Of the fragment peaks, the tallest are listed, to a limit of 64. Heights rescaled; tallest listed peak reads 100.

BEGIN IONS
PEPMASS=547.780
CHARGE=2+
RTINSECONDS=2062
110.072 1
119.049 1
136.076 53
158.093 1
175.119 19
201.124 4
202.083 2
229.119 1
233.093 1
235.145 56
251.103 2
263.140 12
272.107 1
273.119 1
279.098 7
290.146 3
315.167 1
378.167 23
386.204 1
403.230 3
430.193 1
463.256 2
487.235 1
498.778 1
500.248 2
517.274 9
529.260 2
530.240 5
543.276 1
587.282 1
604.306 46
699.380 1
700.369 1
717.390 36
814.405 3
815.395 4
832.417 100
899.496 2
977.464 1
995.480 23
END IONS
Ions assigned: {"175.119": "y1+", "290.146": "y2+", "403.230": "y3+", "517.274": "y4+", "604.306": "y5+", "717.390": "y6+", "832.417": "y7+", "995.480": "y8+", "263.140": "b2+", "378.167": "b3+", "158.093": "y1-NH3+", "273.119": "y2-NH3+", "386.204": "y3-NH3+", "500.248": "y4-NH3+", "587.282": "y5-NH3+", "699.380": "y6-H2O+", "700.369": "y6-NH3+", "814.405": "y7-H2O+", "815.395": "y7-NH3+", "977.464": "y8-H2O+", "235.145": "a2+", "201.124": "internal-IS", "202.083": "internal-SN", "229.119": "internal-DI", "251.103": "internal-YD-CO", "279.098": "internal-YD", "315.167": "internal-ISN", "430.193": "internal-DISN", "136.076": "imm Y"}
Candidate peptides:
1) VYDISNIDR | 99%
PTMs: none
Elemental formula: C47H75N13O17
Theoretical neutral mass: 1093.5404 Da
Share of listed intensity explained: 96%
Protein: Creatine kinase S-type, mitochondrial (CKMT2, P17540)
Protein's organism: Homo sapiens
Residues whose order the peaks leave open: none

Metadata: Derived from Homo sapiens. Precursor fragmentation: HCD.